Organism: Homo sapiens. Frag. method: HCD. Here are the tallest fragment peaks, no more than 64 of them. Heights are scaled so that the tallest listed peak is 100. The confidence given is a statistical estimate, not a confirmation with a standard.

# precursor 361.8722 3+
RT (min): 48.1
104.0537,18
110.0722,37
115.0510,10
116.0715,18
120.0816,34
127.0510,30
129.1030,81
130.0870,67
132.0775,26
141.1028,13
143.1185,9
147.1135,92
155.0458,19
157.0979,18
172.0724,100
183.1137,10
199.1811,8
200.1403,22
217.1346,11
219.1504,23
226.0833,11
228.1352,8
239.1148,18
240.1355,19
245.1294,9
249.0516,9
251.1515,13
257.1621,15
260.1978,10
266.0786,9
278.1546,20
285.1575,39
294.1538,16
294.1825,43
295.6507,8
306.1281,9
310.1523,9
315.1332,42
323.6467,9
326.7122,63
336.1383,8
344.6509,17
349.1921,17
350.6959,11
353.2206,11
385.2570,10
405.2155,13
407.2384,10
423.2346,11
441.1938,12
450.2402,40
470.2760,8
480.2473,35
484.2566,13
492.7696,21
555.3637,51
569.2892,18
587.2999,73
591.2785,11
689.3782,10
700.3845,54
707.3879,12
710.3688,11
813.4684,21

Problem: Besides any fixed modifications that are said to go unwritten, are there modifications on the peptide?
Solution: The answer is no.

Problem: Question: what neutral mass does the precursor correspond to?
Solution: Subtract 1.00728 from the m/z and multiply the result by 3: 1082.595 Da.

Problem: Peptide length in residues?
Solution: A total of 10 residues.

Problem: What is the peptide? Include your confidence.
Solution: VGNLLHTAMK
Estimated probability: 0.99

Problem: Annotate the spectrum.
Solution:
ion	m/z
int GN	172.0724
y1	147.1135
a2	129.1030
y5	587.2999
y1-NH3	130.0870
y6	700.3845
y4	450.2402
int GNL	285.1575
imm H	110.0722
int NL-CO	200.1403
y9++	492.7696
y7	813.4684
y2	278.1546
int HT	239.1148
b2	157.0979
imm M	104.0537
y5-H2O	569.2892
y3	349.1921
y5++	294.1538
y9-NH3++	484.2566
int LH	251.1515
int HTAM	441.1938
int LHTA	423.2346
y6++	350.6959
y7++	407.2384
int HTA	310.1523
int NL	228.1352

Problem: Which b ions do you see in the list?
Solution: b2.

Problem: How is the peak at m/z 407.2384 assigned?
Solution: The peak at m/z 407.2384 comes from y7++, that is, the last 7 residues (LLHTAMK), charge 2+.

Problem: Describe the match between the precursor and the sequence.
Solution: From the calculated m/z, 361.8708, an error of +3.8 ppm follows.

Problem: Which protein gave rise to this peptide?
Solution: Alpha-2-macroglobulin-like protein 1 (A2ML1, A8K2U0), residues 1079 to 1088.